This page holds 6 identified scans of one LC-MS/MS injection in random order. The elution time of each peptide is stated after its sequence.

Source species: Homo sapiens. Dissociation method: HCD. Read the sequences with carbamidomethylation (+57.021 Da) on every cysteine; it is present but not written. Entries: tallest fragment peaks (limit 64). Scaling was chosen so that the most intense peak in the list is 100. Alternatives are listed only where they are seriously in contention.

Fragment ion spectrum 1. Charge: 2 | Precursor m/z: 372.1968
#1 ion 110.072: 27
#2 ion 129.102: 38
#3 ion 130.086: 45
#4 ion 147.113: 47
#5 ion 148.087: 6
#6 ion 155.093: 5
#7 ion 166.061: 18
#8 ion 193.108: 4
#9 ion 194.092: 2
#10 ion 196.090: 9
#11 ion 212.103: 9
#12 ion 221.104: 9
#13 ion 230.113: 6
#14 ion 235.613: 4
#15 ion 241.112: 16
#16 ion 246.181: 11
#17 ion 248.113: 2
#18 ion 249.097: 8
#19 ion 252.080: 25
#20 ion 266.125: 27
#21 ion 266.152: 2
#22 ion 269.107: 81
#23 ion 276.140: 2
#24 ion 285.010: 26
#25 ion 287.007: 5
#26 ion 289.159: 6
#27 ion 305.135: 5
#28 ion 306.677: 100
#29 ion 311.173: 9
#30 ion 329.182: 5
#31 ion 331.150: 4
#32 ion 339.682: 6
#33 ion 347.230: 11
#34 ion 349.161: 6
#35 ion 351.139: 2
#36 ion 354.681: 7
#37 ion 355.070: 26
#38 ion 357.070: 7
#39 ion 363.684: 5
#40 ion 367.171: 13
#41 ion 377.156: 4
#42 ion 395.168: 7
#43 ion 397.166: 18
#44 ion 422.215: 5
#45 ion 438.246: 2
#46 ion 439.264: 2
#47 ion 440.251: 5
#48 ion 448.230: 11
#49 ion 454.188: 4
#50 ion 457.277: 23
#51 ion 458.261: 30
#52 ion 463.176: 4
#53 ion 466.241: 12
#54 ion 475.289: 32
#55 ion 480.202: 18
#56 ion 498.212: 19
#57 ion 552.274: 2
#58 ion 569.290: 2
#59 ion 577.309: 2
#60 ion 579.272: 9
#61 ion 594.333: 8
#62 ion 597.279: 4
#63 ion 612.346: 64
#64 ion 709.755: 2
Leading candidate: MHQTVK
Estimated confidence: 0.99
Fragment ions:
#1 ion 110.072: 27 immonium H
#2 ion 129.102: 38 y1-H2O
#3 ion 130.086: 45 y1-NH3
#4 ion 147.113: 47 y1
#5 ion 148.087: 6 unknown
#6 ion 155.093: 5 unknown
#7 ion 166.061: 18 unknown
#8 ion 193.108: 4 unknown
#9 ion 194.092: 2 unknown
#10 ion 196.090: 9 unknown
#11 ion 212.103: 9 QT-H2O internal
#12 ion 221.104: 9 unknown
#13 ion 230.113: 6 QT internal
#14 ion 235.613: 4 unknown
#15 ion 241.112: 16 a2
#16 ion 246.181: 11 y2
#17 ion 248.113: 2 unknown
#18 ion 249.097: 8 unknown
#19 ion 252.080: 25 unknown
#20 ion 266.125: 27 HQ internal
#21 ion 266.152: 2 unknown
#22 ion 269.107: 81 b2
#23 ion 276.140: 2 unknown
#24 ion 285.010: 26 unknown
#25 ion 287.007: 5 unknown
#26 ion 289.159: 6 unknown
#27 ion 305.135: 5 unknown
#28 ion 306.677: 100 y5++
#29 ion 311.173: 9 QTV-H2O internal
#30 ion 329.182: 5 QTV internal
#31 ion 331.150: 4 unknown
#32 ion 339.682: 6 unknown
#33 ion 347.230: 11 y3
#34 ion 349.161: 6 HQT-H2O internal
#35 ion 351.139: 2 unknown
#36 ion 354.681: 7 unknown
#37 ion 355.070: 26 unknown
#38 ion 357.070: 7 unknown
#39 ion 363.684: 5 p-NH3++
#40 ion 367.171: 13 HQT internal
#41 ion 377.156: 4 unknown
#42 ion 395.168: 7 unknown
#43 ion 397.166: 18 b3
#44 ion 422.215: 5 unknown
#45 ion 438.246: 2 unknown
#46 ion 439.264: 2 unknown
#47 ion 440.251: 5 unknown
#48 ion 448.230: 11 unknown
#49 ion 454.188: 4 unknown
#50 ion 457.277: 23 y4-H2O
#51 ion 458.261: 30 y4-NH3
#52 ion 463.176: 4 unknown
#53 ion 466.241: 12 HQTV internal
#54 ion 475.289: 32 y4
#55 ion 480.202: 18 b4-H2O
#56 ion 498.212: 19 b4
#57 ion 552.274: 2 unknown
#58 ion 569.290: 2 a5
#59 ion 577.309: 2 unknown
#60 ion 579.272: 9 b5-H2O
#61 ion 594.333: 8 y5-H2O
#62 ion 597.279: 4 b5
#63 ion 612.346: 64 y5
#64 ion 709.755: 2 unknown
Retention time: 24.2 min

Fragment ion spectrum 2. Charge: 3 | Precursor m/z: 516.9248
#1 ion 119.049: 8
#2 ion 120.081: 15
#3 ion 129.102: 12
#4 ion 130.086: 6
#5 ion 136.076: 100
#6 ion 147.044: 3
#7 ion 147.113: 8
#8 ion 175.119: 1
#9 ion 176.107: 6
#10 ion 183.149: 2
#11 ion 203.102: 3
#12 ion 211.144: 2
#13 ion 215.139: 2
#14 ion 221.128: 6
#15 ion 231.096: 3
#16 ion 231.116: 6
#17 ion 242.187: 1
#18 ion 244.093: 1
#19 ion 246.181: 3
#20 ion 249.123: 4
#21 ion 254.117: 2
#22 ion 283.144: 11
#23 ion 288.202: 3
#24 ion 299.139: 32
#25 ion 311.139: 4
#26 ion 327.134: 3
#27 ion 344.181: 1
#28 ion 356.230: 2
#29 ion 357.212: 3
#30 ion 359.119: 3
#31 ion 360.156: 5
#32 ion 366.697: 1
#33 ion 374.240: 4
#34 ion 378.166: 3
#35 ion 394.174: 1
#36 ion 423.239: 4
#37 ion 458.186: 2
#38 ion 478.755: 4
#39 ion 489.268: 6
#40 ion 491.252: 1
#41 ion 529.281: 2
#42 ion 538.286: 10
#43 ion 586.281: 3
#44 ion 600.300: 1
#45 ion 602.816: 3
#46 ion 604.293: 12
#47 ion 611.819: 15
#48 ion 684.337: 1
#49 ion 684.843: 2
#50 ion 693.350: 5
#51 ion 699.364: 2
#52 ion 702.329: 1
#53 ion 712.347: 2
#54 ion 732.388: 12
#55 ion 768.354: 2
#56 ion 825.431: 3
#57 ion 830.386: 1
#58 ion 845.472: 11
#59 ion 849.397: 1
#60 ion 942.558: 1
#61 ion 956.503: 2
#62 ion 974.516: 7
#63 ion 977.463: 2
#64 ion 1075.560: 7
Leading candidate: YYFTELKDDQVK
Estimated confidence: 0.99
Fragment ions:
#1 ion 119.049: 8 unknown
#2 ion 120.081: 15 immonium F
#3 ion 129.102: 12 y1-H2O
#4 ion 130.086: 6 y1-NH3
#5 ion 136.076: 100 immonium Y
#6 ion 147.044: 3 unknown
#7 ion 147.113: 8 y1
#8 ion 175.119: 1 unknown
#9 ion 176.107: 6 unknown
#10 ion 183.149: 2 unknown
#11 ion 203.102: 3 TE-CO internal
#12 ion 211.144: 2 unknown
#13 ion 215.139: 2 unknown
#14 ion 221.128: 6 FT-CO internal
#15 ion 231.096: 3 TE internal
#16 ion 231.116: 6 unknown
#17 ion 242.187: 1 LK internal
#18 ion 244.093: 1 DQ internal
#19 ion 246.181: 3 y2
#20 ion 249.123: 4 FT internal
#21 ion 254.117: 2 unknown
#22 ion 283.144: 11 YF-CO internal
#23 ion 288.202: 3 unknown
#24 ion 299.139: 32 a2
#25 ion 311.139: 4 YF internal
#26 ion 327.134: 3 b2
#27 ion 344.181: 1 TEL internal
#28 ion 356.230: 2 y3-H2O
#29 ion 357.212: 3 y3-NH3
#30 ion 359.119: 3 DDQ internal
#31 ion 360.156: 5 FTE-H2O internal
#32 ion 366.697: 1 y6++
#33 ion 374.240: 4 y3
#34 ion 378.166: 3 FTE internal
#35 ion 394.174: 1 unknown
#36 ion 423.239: 4 y7++
#37 ion 458.186: 2 DDQV internal
#38 ion 478.755: 4 y8-H2O++
#39 ion 489.268: 6 y4
#40 ion 491.252: 1 FTEL internal
#41 ion 529.281: 2 y9-H2O++
#42 ion 538.286: 10 y9++
#43 ion 586.281: 3 y5-H2O
#44 ion 600.300: 1 unknown
#45 ion 602.816: 3 y10-H2O++
#46 ion 604.293: 12 y5
#47 ion 611.819: 15 y10++
#48 ion 684.337: 1 unknown
#49 ion 684.843: 2 y11-NH3++
#50 ion 693.350: 5 y11++
#51 ion 699.364: 2 unknown
#52 ion 702.329: 1 unknown
#53 ion 712.347: 2 unknown
#54 ion 732.388: 12 y6
#55 ion 768.354: 2 unknown
#56 ion 825.431: 3 unknown
#57 ion 830.386: 1 unknown
#58 ion 845.472: 11 y7
#59 ion 849.397: 1 unknown
#60 ion 942.558: 1 unknown
#61 ion 956.503: 2 y8-H2O
#62 ion 974.516: 7 y8
#63 ion 977.463: 2 unknown
#64 ion 1075.560: 7 y9
Retention time: 39.5 min

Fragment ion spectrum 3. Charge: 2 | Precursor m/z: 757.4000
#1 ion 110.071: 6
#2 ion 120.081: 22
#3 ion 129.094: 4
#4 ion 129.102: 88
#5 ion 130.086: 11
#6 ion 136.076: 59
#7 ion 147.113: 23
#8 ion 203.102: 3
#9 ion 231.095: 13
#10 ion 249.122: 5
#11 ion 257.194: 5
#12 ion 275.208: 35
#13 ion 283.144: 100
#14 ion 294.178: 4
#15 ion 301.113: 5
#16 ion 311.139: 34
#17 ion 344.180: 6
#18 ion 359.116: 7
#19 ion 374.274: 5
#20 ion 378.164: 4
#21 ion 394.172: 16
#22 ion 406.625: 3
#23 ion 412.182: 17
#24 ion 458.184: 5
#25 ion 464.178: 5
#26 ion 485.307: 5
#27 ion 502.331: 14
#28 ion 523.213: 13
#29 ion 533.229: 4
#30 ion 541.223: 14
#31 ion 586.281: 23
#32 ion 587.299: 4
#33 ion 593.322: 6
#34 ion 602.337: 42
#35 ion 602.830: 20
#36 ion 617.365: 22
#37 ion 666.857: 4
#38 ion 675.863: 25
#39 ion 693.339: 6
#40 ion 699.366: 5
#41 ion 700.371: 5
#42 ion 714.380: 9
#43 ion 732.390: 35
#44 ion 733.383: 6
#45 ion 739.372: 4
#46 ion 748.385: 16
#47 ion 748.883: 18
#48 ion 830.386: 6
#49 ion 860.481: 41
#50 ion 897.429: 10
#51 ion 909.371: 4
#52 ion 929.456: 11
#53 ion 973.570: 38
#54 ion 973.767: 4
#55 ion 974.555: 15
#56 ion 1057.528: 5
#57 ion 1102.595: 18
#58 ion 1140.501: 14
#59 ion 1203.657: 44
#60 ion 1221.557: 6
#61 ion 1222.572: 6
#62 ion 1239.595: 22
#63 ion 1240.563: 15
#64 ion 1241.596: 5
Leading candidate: YFTELKDDQVKK
Estimated confidence: 0.99
Fragment ions:
#1 ion 110.071: 6 unknown
#2 ion 120.081: 22 immonium F
#3 ion 129.094: 4 unknown
#4 ion 129.102: 88 y1-H2O
#5 ion 130.086: 11 y1-NH3
#6 ion 136.076: 59 immonium Y
#7 ion 147.113: 23 y1
#8 ion 203.102: 3 TE-CO internal
#9 ion 231.095: 13 TE internal
#10 ion 249.122: 5 FT internal
#11 ion 257.194: 5 unknown
#12 ion 275.208: 35 y2
#13 ion 283.144: 100 a2
#14 ion 294.178: 4 unknown
#15 ion 301.113: 5 unknown
#16 ion 311.139: 34 b2
#17 ion 344.180: 6 TEL internal
#18 ion 359.116: 7 DDQ internal
#19 ion 374.274: 5 y3
#20 ion 378.164: 4 FTE internal
#21 ion 394.172: 16 b3-H2O
#22 ion 406.625: 3 unknown
#23 ion 412.182: 17 b3
#24 ion 458.184: 5 DDQV internal
#25 ion 464.178: 5 unknown
#26 ion 485.307: 5 y4-NH3
#27 ion 502.331: 14 y4
#28 ion 523.213: 13 b4-H2O
#29 ion 533.229: 4 unknown
#30 ion 541.223: 14 b4
#31 ion 586.281: 23 unknown
#32 ion 587.299: 4 unknown
#33 ion 593.322: 6 y10-H2O++
#34 ion 602.337: 42 y10++
#35 ion 602.830: 20 unknown
#36 ion 617.365: 22 y5
#37 ion 666.857: 4 y11-H2O++
#38 ion 675.863: 25 y11++
#39 ion 693.339: 6 unknown
#40 ion 699.366: 5 unknown
#41 ion 700.371: 5 unknown
#42 ion 714.380: 9 y6-H2O
#43 ion 732.390: 35 y6
#44 ion 733.383: 6 unknown
#45 ion 739.372: 4 unknown
#46 ion 748.385: 16 p-H2O++
#47 ion 748.883: 18 p-NH3++
#48 ion 830.386: 6 unknown
#49 ion 860.481: 41 y7
#50 ion 897.429: 10 b7
#51 ion 909.371: 4 unknown
#52 ion 929.456: 11 unknown
#53 ion 973.570: 38 y8
#54 ion 973.767: 4 unknown
#55 ion 974.555: 15 unknown
#56 ion 1057.528: 5 unknown
#57 ion 1102.595: 18 y9
#58 ion 1140.501: 14 b9
#59 ion 1203.657: 44 y10
#60 ion 1221.557: 6 b10-H2O
#61 ion 1222.572: 6 b10-NH3
#62 ion 1239.595: 22 b10
#63 ion 1240.563: 15 unknown
#64 ion 1241.596: 5 unknown
Retention time: 32.1 min

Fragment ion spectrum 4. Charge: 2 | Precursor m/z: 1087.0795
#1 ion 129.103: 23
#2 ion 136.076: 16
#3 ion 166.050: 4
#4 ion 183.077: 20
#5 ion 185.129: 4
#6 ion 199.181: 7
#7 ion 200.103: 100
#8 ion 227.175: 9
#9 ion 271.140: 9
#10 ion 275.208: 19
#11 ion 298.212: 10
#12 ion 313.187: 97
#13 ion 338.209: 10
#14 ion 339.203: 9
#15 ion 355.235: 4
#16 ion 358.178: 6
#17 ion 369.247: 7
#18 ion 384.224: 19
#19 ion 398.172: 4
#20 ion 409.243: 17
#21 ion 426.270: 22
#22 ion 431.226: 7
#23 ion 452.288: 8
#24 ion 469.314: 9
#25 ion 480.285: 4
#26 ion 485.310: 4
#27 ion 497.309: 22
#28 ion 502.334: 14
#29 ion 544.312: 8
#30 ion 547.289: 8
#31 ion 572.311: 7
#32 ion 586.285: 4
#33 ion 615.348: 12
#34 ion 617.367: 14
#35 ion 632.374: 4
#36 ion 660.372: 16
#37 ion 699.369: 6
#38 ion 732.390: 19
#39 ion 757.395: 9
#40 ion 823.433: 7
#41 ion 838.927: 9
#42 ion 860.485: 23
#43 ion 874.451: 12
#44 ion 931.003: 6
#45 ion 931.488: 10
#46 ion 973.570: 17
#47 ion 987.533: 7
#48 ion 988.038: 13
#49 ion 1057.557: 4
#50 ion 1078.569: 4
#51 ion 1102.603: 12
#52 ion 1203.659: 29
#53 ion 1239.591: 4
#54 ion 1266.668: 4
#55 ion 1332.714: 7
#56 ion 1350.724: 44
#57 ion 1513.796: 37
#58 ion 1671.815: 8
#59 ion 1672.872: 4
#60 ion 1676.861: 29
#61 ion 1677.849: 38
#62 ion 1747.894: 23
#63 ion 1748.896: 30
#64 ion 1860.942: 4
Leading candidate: AQLLAYYFTELKDDQVKK
Estimated confidence: 0.99
Fragment ions:
#1 ion 129.103: 23 y1-H2O
#2 ion 136.076: 16 immonium Y
#3 ion 166.050: 4 unknown
#4 ion 183.077: 20 b2-NH3
#5 ion 185.129: 4 LA internal
#6 ion 199.181: 7 LL-CO internal
#7 ion 200.103: 100 b2
#8 ion 227.175: 9 LL internal
#9 ion 271.140: 9 unknown
#10 ion 275.208: 19 y2
#11 ion 298.212: 10 LLA internal
#12 ion 313.187: 97 b3
#13 ion 338.209: 10 unknown
#14 ion 339.203: 9 unknown
#15 ion 355.235: 4 QLL internal
#16 ion 358.178: 6 unknown
#17 ion 369.247: 7 unknown
#18 ion 384.224: 19 unknown
#19 ion 398.172: 4 AYY internal
#20 ion 409.243: 17 b4-NH3
#21 ion 426.270: 22 b4
#22 ion 431.226: 7 unknown
#23 ion 452.288: 8 unknown
#24 ion 469.314: 9 a5
#25 ion 480.285: 4 b5-NH3
#26 ion 485.310: 4 y4-NH3
#27 ion 497.309: 22 b5
#28 ion 502.334: 14 y4
#29 ion 544.312: 8 unknown
#30 ion 547.289: 8 unknown
#31 ion 572.311: 7 unknown
#32 ion 586.285: 4 unknown
#33 ion 615.348: 12 unknown
#34 ion 617.367: 14 y5
#35 ion 632.374: 4 a6
#36 ion 660.372: 16 b6
#37 ion 699.369: 6 unknown
#38 ion 732.390: 19 y6
#39 ion 757.395: 9 y12++
#40 ion 823.433: 7 b7
#41 ion 838.927: 9 y13++
#42 ion 860.485: 23 y7
#43 ion 874.451: 12 y14++
#44 ion 931.003: 6 y15++
#45 ion 931.488: 10 unknown
#46 ion 973.570: 17 y8
#47 ion 987.533: 7 y16++
#48 ion 988.038: 13 y16++ iso1
#49 ion 1057.557: 4 unknown
#50 ion 1078.569: 4 p-NH3++
#51 ion 1102.603: 12 y9
#52 ion 1203.659: 29 y10
#53 ion 1239.591: 4 unknown
#54 ion 1266.668: 4 unknown
#55 ion 1332.714: 7 y11-H2O
#56 ion 1350.724: 44 y11
#57 ion 1513.796: 37 y12
#58 ion 1671.815: 8 b14
#59 ion 1672.872: 4 unknown
#60 ion 1676.861: 29 y13
#61 ion 1677.849: 38 unknown
#62 ion 1747.894: 23 y14
#63 ion 1748.896: 30 y14 iso1
#64 ion 1860.942: 4 unknown
Retention time: 62.0 min

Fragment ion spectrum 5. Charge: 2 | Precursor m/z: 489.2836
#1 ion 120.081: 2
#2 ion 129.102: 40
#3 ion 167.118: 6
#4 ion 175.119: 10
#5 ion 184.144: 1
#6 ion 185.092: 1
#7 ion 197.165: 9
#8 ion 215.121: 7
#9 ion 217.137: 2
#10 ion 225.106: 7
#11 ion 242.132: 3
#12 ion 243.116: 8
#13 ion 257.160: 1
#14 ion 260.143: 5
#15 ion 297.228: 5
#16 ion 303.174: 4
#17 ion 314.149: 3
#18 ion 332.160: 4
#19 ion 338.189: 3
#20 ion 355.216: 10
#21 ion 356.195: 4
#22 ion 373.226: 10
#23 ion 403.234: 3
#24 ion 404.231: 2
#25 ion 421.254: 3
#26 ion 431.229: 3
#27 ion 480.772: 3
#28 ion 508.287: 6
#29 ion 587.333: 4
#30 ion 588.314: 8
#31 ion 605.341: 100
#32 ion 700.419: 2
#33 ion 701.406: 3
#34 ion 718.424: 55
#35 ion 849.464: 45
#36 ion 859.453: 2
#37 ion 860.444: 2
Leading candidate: KMLPSFVR
Estimated confidence: 0.99
Fragment ions:
#1 ion 120.081: 2 immonium F
#2 ion 129.102: 40 unknown
#3 ion 167.118: 6 unknown
#4 ion 175.119: 10 y1
#5 ion 184.144: 1 unknown
#6 ion 185.092: 1 PS internal
#7 ion 197.165: 9 unknown
#8 ion 215.121: 7 unknown
#9 ion 217.137: 2 unknown
#10 ion 225.106: 7 unknown
#11 ion 242.132: 3 b2-H2O
#12 ion 243.116: 8 b2-NH3
#13 ion 257.160: 1 y2-NH3
#14 ion 260.143: 5 b2
#15 ion 297.228: 5 unknown
#16 ion 303.174: 4 y5++
#17 ion 314.149: 3 PSF-H2O internal
#18 ion 332.160: 4 PSF internal
#19 ion 338.189: 3 unknown
#20 ion 355.216: 10 b3-H2O
#21 ion 356.195: 4 unknown
#22 ion 373.226: 10 b3
#23 ion 403.234: 3 unknown
#24 ion 404.231: 2 y3-NH3
#25 ion 421.254: 3 y3
#26 ion 431.229: 3 PSFV internal
#27 ion 480.772: 3 p-NH3++
#28 ion 508.287: 6 y4
#29 ion 587.333: 4 y5-H2O
#30 ion 588.314: 8 y5-NH3
#31 ion 605.341: 100 y5
#32 ion 700.419: 2 y6-H2O
#33 ion 701.406: 3 unknown
#34 ion 718.424: 55 y6
#35 ion 849.464: 45 y7
#36 ion 859.453: 2 unknown
#37 ion 860.444: 2 unknown
Retention time: 38.2 min

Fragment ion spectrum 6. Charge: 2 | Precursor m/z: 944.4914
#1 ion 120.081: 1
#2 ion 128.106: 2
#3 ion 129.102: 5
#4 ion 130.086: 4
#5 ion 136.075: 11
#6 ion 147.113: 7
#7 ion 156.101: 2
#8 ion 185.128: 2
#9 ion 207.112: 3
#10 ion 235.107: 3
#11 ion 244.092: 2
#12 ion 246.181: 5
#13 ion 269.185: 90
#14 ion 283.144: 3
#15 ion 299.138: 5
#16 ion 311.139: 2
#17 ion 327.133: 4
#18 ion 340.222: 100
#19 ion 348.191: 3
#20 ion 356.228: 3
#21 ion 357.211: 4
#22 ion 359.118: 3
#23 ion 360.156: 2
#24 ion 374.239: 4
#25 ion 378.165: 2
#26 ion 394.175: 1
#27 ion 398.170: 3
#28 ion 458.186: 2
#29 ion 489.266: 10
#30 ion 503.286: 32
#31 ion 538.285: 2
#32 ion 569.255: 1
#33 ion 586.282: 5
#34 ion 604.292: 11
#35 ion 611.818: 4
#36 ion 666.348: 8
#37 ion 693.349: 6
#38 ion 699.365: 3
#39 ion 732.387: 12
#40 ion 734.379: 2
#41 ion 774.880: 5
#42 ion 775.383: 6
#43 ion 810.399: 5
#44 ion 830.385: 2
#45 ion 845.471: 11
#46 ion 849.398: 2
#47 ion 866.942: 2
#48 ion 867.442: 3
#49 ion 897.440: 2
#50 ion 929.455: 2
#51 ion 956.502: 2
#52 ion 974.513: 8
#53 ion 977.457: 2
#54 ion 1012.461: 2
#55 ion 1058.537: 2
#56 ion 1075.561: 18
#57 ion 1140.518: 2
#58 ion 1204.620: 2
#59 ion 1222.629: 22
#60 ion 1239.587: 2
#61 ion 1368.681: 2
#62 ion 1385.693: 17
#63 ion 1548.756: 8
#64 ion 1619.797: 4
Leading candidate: (ac)-LLAYYFTELKDDQVK
Estimated confidence: 0.99
Fragment ions:
#1 ion 120.081: 1 immonium F
#2 ion 128.106: 2 a1
#3 ion 129.102: 5 y1-H2O
#4 ion 130.086: 4 y1-NH3
#5 ion 136.075: 11 immonium Y
#6 ion 147.113: 7 y1
#7 ion 156.101: 2 b1
#8 ion 185.128: 2 LA internal
#9 ion 207.112: 3 AY-CO internal
#10 ion 235.107: 3 AY internal
#11 ion 244.092: 2 DQ internal
#12 ion 246.181: 5 y2
#13 ion 269.185: 90 b2
#14 ion 283.144: 3 YF-CO internal
#15 ion 299.138: 5 YY-CO internal
#16 ion 311.139: 2 YF internal
#17 ion 327.133: 4 YY internal
#18 ion 340.222: 100 b3
#19 ion 348.191: 3 LAY internal
#20 ion 356.228: 3 y3-H2O
#21 ion 357.211: 4 y3-NH3
#22 ion 359.118: 3 DDQ internal
#23 ion 360.156: 2 FTE-H2O internal
#24 ion 374.239: 4 y3
#25 ion 378.165: 2 FTE internal
#26 ion 394.175: 1 unknown
#27 ion 398.170: 3 AYY internal
#28 ion 458.186: 2 DDQV internal
#29 ion 489.266: 10 y4
#30 ion 503.286: 32 b4
#31 ion 538.285: 2 y9++
#32 ion 569.255: 1 unknown
#33 ion 586.282: 5 y5-H2O
#34 ion 604.292: 11 y5
#35 ion 611.818: 4 y10++
#36 ion 666.348: 8 b5
#37 ion 693.349: 6 y11++
#38 ion 699.365: 3 unknown
#39 ion 732.387: 12 y6
#40 ion 734.379: 2 unknown
#41 ion 774.880: 5 y12++
#42 ion 775.383: 6 y12++ iso1
#43 ion 810.399: 5 y13++
#44 ion 830.385: 2 unknown
#45 ion 845.471: 11 y7
#46 ion 849.398: 2 unknown
#47 ion 866.942: 2 y14++
#48 ion 867.442: 3 y14++ iso1
#49 ion 897.440: 2 unknown
#50 ion 929.455: 2 unknown
#51 ion 956.502: 2 y8-H2O
#52 ion 974.513: 8 y8
#53 ion 977.457: 2 unknown
#54 ion 1012.461: 2 unknown
#55 ion 1058.537: 2 y9-NH3
#56 ion 1075.561: 18 y9
#57 ion 1140.518: 2 unknown
#58 ion 1204.620: 2 y10-H2O
#59 ion 1222.629: 22 y10
#60 ion 1239.587: 2 unknown
#61 ion 1368.681: 2 unknown
#62 ion 1385.693: 17 y11
#63 ion 1548.756: 8 y12
#64 ion 1619.797: 4 y13
Retention time: 61.8 min